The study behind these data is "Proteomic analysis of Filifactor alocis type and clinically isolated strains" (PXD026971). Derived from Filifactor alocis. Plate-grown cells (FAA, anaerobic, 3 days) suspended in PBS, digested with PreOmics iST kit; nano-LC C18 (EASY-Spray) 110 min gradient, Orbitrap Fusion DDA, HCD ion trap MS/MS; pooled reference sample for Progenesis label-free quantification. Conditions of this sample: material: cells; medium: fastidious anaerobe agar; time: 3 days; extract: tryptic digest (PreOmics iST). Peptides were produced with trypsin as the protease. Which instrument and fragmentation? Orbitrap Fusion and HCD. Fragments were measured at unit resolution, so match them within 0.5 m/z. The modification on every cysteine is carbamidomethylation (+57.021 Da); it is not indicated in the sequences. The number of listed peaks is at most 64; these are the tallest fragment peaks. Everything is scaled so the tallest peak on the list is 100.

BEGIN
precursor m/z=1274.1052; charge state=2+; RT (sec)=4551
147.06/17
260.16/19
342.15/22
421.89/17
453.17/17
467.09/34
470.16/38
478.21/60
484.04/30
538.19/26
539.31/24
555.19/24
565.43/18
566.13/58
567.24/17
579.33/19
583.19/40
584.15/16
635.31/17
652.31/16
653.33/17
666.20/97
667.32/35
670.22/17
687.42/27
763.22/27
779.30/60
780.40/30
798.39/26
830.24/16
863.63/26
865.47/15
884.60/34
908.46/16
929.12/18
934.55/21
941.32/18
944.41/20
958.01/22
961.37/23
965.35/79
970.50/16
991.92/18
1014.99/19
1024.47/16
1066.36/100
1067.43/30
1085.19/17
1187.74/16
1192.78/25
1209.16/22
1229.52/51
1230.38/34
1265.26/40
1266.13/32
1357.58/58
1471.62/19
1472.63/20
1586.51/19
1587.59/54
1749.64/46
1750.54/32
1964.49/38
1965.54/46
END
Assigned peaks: y1 = 147.06, y2 = 260.16, a4 = 342.15, b5-NH3 = 467.09, y4 = 478.21, b5 = 484.04, a6 = 555.19, b6-NH3 = 566.13, b6-NH3 isotope = 567.24, y5 = 579.33, b6 = 583.19, b6 isotope = 584.15, b7-H2O = 652.31, b7-NH3 = 653.33, y6 = 666.20, y6 isotope = 667.32, b7 = 670.22, y7 = 779.30, y7 isotope = 780.40, b8 = 798.39, y8 = 908.46, b9-NH3 = 944.41, b9 = 961.37, y9 = 965.35, y10 = 1066.36, y10 isotope = 1067.43, y11 = 1229.52, y11 isotope = 1230.38, precursor-H2O++ = 1265.26, y13 = 1357.58, y14 = 1471.62, y14 isotope = 1472.63, y15 = 1586.51, y16 = 1749.64, y16 isotope = 1750.54
What it could be:
1. LGAQNVSQYDNGAYTGEISTSMLK | 0.99
Elemental formula: C108H171N29O40S
Bonds covered: 17 of 23
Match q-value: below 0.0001